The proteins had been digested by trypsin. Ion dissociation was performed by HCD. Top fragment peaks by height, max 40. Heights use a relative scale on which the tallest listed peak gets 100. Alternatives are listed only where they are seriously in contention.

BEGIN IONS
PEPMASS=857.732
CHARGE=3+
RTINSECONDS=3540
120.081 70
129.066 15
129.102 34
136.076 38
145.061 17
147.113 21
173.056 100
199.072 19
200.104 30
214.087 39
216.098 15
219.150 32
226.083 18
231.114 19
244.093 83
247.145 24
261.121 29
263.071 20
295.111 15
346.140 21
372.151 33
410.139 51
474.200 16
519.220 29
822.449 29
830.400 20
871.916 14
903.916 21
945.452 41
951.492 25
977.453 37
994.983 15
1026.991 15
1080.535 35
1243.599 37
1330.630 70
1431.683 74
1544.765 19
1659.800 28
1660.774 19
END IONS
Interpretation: DGAQFVFM[Oxidation]DLTSYEEYRLNEK
Probability correct: 99%
Elemental formula: C114H167N27O39S
Theoretical neutral mass: 2570.1635 Da
Intensity explained: 87%
Order not fixed by the main ion series: D1-G2, Y16-E20
Annotation: imm F = 120.08, int GA = 129.07, y1-H2O = 129.10, imm Y = 136.08, a2 = 145.06, y1 = 147.11, b2 = 173.06, int AQ = 200.10, a3 = 216.10, int FV-CO = 219.15, b3-H2O = 226.08, b3 = 244.09, int FV = 247.15, int M[Oxidation]D = 263.07, int FM[Oxidation] = 295.11, b4 = 372.15, int FM[Oxidation]D = 410.14, b5 = 519.22, y6 = 822.45, y13^2 = 830.40, y14-CH4SO^2 = 871.92, y14^2 = 903.92, y15-CH4SO^2 = 945.45, y7 = 951.49, y15^2 = 977.45, y16-CH4SO^2 = 994.98, y16^2 = 1026.99, y8 = 1080.54, y9 = 1243.60, y10 = 1330.63, y11 = 1431.68, y12 = 1544.77, y13 = 1659.80